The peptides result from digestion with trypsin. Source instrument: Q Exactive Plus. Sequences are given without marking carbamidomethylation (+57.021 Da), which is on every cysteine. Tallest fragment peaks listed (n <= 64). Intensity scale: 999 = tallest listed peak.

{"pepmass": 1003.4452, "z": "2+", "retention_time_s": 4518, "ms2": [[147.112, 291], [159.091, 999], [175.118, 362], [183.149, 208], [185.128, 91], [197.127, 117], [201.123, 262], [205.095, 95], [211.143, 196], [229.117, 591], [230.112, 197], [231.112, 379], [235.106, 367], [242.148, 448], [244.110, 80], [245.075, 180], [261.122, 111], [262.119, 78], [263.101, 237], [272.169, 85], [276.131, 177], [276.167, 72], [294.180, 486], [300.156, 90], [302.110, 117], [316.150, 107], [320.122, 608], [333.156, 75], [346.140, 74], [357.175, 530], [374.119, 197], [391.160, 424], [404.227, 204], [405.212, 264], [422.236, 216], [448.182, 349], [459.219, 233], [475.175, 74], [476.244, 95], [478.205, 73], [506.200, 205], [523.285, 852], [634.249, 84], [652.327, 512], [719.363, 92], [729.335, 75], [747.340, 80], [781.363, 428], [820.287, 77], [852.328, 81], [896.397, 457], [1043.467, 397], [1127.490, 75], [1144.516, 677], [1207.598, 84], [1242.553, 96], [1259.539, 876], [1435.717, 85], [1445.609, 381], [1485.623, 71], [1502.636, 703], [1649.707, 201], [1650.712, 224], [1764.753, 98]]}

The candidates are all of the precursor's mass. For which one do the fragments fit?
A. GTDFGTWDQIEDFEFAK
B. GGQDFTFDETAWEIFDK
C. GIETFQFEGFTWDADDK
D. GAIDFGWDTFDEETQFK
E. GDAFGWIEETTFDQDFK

GAIDFGWDTFDEETQFK, labeled D. Looking at matched b and y ions, we get 1 for A, 1 for B, 2 for C, 17 for D and 6 for E.

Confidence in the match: confident, 99%
What each peak is: y1 147.11, y2 294.18, y3 422.24, y4 523.29, y5 652.33, y6 781.36, y7 896.40, y8 1043.47, y9 1144.52, y10 1259.54, y11 1445.61, y12 1502.64, y13 1649.71, y14 1764.75, b3 242.15, b4 357.18, b7 747.34, y3-H2O 404.23, y3-NH3 405.21, y9-NH3 1127.49, y12-NH3 1485.62, b7-H2O 729.34, int. AI 185.13, int. ID-CO 201.12, int. FG 205.10, int. ID 229.12, int. TQ 230.11, int. DF-CO 235.11, int. DE 245.08, int. DF 263.10, int. QF 276.13, int. AID 300.16, int. WD 302.11, int. DFG 320.12, int. DEE 374.12, int. DFGW 506.20, immonium W 159.09, y13 M+1 1650.71